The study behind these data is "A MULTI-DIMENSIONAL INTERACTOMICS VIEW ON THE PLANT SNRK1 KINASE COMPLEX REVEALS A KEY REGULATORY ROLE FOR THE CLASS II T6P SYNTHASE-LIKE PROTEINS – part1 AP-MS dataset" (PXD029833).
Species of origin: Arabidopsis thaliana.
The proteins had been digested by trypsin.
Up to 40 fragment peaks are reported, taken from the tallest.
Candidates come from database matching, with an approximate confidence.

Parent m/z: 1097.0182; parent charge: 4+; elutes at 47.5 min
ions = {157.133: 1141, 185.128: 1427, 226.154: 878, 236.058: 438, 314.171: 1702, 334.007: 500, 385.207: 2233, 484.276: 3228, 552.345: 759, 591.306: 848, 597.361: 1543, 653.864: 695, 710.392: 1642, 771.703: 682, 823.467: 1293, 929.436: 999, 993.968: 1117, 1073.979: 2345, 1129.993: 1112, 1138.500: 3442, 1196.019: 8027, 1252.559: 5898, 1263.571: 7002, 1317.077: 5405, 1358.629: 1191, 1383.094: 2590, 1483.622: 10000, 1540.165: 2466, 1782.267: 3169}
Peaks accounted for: y(4) = 591.306; y(15)(2+) = 929.436; y(16)(2+) +E = 993.968; y(17)(2+) +C[Carbamidomethyl] = 1073.979; y(18)(2+) +E = 1138.500; y(19)(2+) +D = 1196.019; y(20)(2+) +I = 1252.559; y(21)(2+) +E = 1317.077; y(24)(2+) +SDM = 1483.622; y(25)(2+) +L = 1540.165; y(30)(2+) = 1782.267; y(32)(3+) +PK = 1263.571; b(2) +AL = 185.128; b(3) +E = 314.171; b(4) +A = 385.207; b(5) +V = 484.276; b(6) +L = 597.361; b(13)(2+) = 653.864; y(18)-NH3(2+) = 1129.993; a(2) = 157.133; PK internal = 226.154
Proposed peptide: ALEAVLPKPSTAQLSDMEIDEC[Carbamidomethyl]EETTLHDVNIEDEMRR (confidence 0.90)
Modifications: carbamidomethylation on C22
Chemical formula: C182H298N50O69S3
Precursor mass error: -1.6 ppm
Intensity explained: 88%
Bond coverage: 16 of 37
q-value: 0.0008
Observed mass: 4384.044 Da